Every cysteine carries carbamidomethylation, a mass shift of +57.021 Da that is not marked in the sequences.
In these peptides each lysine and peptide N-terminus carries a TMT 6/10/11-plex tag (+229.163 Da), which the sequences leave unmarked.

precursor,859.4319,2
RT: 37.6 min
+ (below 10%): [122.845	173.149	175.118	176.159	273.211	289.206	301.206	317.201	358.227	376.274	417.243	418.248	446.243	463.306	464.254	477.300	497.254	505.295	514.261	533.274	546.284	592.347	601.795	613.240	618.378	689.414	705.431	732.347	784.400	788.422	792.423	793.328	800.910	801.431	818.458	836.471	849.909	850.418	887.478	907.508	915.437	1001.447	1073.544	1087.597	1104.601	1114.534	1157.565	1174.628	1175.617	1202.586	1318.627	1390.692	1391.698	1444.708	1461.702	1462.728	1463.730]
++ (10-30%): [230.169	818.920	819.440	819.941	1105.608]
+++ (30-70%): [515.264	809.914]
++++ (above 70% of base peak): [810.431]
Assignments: precursor-H3PO4²⁺ 810.431, b3-H3PO4 515.264, y5-NH3 819.440, y8 1105.608, cleaved tag 230.169, y2 463.306, b2 446.243, precursor-H2O²⁺ 850.418, y1 376.274, y3 592.347, b1 317.201, y5 836.471, y4 705.431, y6 907.508, y9-H3PO4 1174.628, a2 418.248, b9-H3PO4 1157.565, b5-H2O 793.328, y8-H2O 1087.597, y5-H2O 818.458, b6-H3PO4 784.400, b3 613.240, a1 289.206, b7-H3PO4 915.437
Top candidate: SES(+79.97)PTAMLESK
Confidence: firm
Elemental formula: C64[13C]8H123N14[15N]2O27PS | Theoretical neutral mass: 1716.8411 Da | Protein match: Bromodomain-containing protein 3b isoform X1 (brd3b, A0AC58JHJ2) | Taxon: Danio rerio | Stretches of unproven order: P4-T5

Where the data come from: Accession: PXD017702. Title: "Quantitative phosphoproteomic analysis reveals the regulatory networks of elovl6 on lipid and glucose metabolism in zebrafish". The sample was obtained from Danio rerio. Sample details: material: liver; extract: IMAC phosphopeptide enrichment; tmt mix: wild type and elovl6 knockout livers. The digestion used trypsin. Spectra were acquired by HCD fragmentation; the instrument was Q Exactive Plus.